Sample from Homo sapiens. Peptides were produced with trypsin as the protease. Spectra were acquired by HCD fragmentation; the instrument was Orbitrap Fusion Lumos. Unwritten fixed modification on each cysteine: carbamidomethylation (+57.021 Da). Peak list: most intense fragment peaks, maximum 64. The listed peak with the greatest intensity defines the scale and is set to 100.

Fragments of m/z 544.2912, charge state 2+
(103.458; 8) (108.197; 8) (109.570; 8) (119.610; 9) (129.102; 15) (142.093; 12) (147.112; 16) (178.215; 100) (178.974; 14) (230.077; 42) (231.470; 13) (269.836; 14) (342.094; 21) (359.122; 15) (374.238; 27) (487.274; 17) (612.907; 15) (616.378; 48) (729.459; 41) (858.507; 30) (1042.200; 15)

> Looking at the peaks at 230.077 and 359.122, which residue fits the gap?
The gap is 129.045, which matches glutamate (E), residue mass 129.043.

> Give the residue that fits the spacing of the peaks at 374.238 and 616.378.
Gap: 242.140 | Match: lysine (K) with a diglycine remnant of ubiquitin | Residue mass: 242.138

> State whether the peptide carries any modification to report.
Yes, the peptide bears a diglycine remnant of ubiquitin on K5.

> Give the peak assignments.
147.112 is y_1; 374.238 is y_3; 616.378 is y_4; 729.459 is y_5; 858.507 is y_6; 230.077 is b_2; 359.122 is b_3; 129.102 is y_1-H2O; 342.094 is b_3-NH3

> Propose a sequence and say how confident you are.
DNEIK[GG]NLK
Match probability: 99%
Close rivals: none in contention